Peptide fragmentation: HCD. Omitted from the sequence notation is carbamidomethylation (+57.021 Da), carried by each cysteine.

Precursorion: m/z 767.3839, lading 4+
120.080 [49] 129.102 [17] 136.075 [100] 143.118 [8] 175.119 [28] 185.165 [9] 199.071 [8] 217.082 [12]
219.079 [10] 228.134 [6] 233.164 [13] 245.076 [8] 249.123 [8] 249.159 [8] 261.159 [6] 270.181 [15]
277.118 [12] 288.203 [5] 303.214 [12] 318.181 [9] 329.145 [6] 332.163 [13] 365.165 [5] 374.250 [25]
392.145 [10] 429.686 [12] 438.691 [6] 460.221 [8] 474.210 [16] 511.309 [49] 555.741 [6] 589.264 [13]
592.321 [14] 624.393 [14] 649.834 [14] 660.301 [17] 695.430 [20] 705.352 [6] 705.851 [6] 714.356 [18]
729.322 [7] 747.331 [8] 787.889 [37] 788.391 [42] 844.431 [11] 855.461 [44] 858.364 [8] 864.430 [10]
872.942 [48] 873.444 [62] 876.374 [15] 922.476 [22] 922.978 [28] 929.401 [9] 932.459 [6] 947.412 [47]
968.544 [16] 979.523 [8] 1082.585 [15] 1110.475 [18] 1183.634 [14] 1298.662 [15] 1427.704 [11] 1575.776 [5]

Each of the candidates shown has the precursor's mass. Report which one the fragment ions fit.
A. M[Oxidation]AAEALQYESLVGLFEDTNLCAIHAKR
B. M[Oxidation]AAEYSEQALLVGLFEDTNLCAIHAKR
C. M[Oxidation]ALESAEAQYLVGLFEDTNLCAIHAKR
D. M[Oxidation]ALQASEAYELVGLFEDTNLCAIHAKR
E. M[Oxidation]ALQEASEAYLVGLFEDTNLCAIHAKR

Chosen: E (M[Oxidation]ALQEASEAYLVGLFEDTNLCAIHAKR).

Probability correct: 99%
Interpreted peaks:
m/z 175.119: y1
m/z 303.214: y2
m/z 374.250: y3
m/z 511.309: y4
m/z 624.393: y5
m/z 695.430: y6
m/z 855.461: y7
m/z 968.544: y8
m/z 1082.585: y9
m/z 1183.634: y10
m/z 592.321: y10²⁺
m/z 1298.662: y11
m/z 649.834: y11²⁺
m/z 1427.704: y12
m/z 714.356: y12²⁺
m/z 787.889: y13²⁺
m/z 844.431: y14²⁺
m/z 872.942: y15²⁺
m/z 922.476: y16²⁺
m/z 219.079: b2
m/z 332.163: b3
m/z 460.221: b4
m/z 589.264: b5
m/z 660.301: b6
m/z 747.331: b7
m/z 876.374: b8
m/z 947.412: b9
m/z 1110.475: b10
m/z 705.352: y12-H2O²⁺
m/z 864.430: y15-NH3²⁺
m/z 729.322: b7-H2O
m/z 858.364: b8-H2O
m/z 929.401: b9-H2O
m/z 199.071: int SE-H2O
m/z 217.082: int SE
m/z 228.134: int NL
m/z 233.164: int LF-CO
m/z 245.076: int ED
m/z 249.123: int FE-CO
m/z 261.159: int LF
m/z 270.181: int LVG
m/z 277.118: int FE
m/z 318.181: int GLF
m/z 329.145: int QEA
m/z 392.145: int FED
m/z 120.080: immonium F
m/z 136.075: immonium Y
m/z 705.851: y12-H2O²⁺ 13C
m/z 788.391: y13²⁺ 13C
m/z 873.444: y15²⁺ 13C
m/z 922.978: y16²⁺ 13C